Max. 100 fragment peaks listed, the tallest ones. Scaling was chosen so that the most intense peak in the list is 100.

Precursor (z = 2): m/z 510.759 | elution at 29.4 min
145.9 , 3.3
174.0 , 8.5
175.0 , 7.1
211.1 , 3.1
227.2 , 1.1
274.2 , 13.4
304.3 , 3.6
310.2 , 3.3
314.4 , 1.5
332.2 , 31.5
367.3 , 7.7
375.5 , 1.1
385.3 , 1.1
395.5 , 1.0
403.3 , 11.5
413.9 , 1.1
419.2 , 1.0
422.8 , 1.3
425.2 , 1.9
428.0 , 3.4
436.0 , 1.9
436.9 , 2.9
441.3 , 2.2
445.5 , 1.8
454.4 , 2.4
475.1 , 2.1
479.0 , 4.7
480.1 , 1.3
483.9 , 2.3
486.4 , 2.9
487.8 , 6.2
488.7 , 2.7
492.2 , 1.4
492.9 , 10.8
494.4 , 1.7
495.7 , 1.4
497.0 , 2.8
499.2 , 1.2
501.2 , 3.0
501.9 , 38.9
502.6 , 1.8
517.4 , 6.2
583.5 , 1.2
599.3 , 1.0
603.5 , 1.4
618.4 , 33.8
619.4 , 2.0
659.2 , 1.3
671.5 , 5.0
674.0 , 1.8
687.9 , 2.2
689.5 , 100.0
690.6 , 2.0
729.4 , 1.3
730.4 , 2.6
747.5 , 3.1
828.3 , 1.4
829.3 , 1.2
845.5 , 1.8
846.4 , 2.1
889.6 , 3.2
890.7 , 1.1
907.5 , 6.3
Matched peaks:
274.2  y2
517.4  y4
618.4  y5
689.5  y6
907.5  y7
454.4  y7²⁺
332.2  b2
747.5  b6
846.4  b7
671.5  y6-H2O
889.6  y7-H2O
486.4  b4-H2O
730.4  b6-NH3
304.3  a2
403.3  b3 or y3
501.9  precursor-H2O²⁺
619.4  y5 isotope
690.6  y6 isotope
890.7  y7-H2O isotope
Proposed peptide: LW[Dioxidation]ATNEVR [0.90]
PTMs: dioxidation on W2 | Molecular formula: C44H69N13O15 | Backbone bonds with an ion: 6 of 7 | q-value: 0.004 | Neutral mass: 1019.503 Da

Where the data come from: Organism: Arabidopsis thaliana. Sample conditions: material: plasma membrane fraction, GFP-trap co-immunoprecipitate. The peptides result from digestion with trypsin. Instrument and fragmentation method: LTQ Orbitrap Elite, CID. Fragments were measured at unit resolution, so match them within 0.5 m/z.